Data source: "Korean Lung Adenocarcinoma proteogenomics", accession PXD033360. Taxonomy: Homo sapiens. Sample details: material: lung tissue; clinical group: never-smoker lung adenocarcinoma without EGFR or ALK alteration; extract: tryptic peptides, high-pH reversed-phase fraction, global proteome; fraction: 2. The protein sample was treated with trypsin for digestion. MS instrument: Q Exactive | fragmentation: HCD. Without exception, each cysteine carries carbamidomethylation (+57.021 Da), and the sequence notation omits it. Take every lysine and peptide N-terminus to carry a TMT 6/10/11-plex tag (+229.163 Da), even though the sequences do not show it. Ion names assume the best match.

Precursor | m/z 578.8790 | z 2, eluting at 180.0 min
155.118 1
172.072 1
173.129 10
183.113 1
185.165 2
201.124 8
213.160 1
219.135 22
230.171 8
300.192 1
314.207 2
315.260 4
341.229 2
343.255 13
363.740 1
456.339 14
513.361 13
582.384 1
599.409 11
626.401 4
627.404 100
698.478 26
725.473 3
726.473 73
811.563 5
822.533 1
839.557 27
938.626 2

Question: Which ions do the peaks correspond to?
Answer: y_2 at 219.135; b_1 at 343.255; b_2 at 456.339; b_3 at 513.361; b_4 at 627.404; b_5 at 726.473; b_6 at 839.557; b_7 at 938.626; y_2-H2O at 201.124; y_3-H2O at 300.192; b_6-NH3 at 822.533; a_1 at 315.260; a_4 at 599.409; a_5 at 698.478; a_6 at 811.563; int. GN at 172.072; int. VL-CO at 185.165; int. VL at 213.160; int. LVT at 314.207; tag ion at 230.171

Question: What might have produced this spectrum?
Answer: LLGNVLVTV [99%]

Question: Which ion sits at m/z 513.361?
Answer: The peak at m/z 513.361 is b_3: the first 3 residues (LLG), charge 1+.

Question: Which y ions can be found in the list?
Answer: y2.